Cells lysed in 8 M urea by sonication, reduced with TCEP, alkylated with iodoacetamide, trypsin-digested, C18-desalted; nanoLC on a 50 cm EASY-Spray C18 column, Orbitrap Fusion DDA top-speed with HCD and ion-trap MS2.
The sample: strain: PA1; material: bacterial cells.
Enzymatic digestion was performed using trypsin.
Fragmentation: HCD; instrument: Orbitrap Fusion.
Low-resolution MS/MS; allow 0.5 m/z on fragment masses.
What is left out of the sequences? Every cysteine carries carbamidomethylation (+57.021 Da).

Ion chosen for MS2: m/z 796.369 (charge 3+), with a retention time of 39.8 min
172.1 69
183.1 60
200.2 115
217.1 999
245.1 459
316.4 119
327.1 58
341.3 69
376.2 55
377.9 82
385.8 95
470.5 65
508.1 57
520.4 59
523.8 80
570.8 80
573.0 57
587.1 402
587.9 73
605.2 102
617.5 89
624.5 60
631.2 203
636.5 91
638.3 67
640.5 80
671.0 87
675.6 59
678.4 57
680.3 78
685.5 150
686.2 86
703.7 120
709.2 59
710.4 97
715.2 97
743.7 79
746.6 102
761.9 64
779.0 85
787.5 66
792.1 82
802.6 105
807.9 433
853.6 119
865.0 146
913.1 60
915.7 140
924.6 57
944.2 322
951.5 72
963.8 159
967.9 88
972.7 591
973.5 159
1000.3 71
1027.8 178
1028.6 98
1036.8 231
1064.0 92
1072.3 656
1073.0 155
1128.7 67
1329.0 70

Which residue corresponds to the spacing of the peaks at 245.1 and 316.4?
The match is alanine (A): gap 71.3, residue mass 71.0.

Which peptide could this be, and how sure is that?
MIAQGGTDGESAETGPDLDRGPGR [99%]

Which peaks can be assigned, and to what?
217.1 is a2, 1072.3 is y22²⁺, 972.7 is y20²⁺, 245.1 is b2, 944.2 is y19²⁺, 1036.8 is y21²⁺, 865.0 is y17²⁺, 915.7 is y18²⁺, 703.7 is b15²⁺, 316.4 is b3, 715.2 is y22³⁺, 385.8 is y7²⁺, 671.0 is y13²⁺, 779.0 is y15²⁺, 570.8 is y11²⁺, 1128.7 is y23²⁺, 624.5 is b13²⁺, 520.4 is y10²⁺

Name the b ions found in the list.
b2, b3, b13 and b15.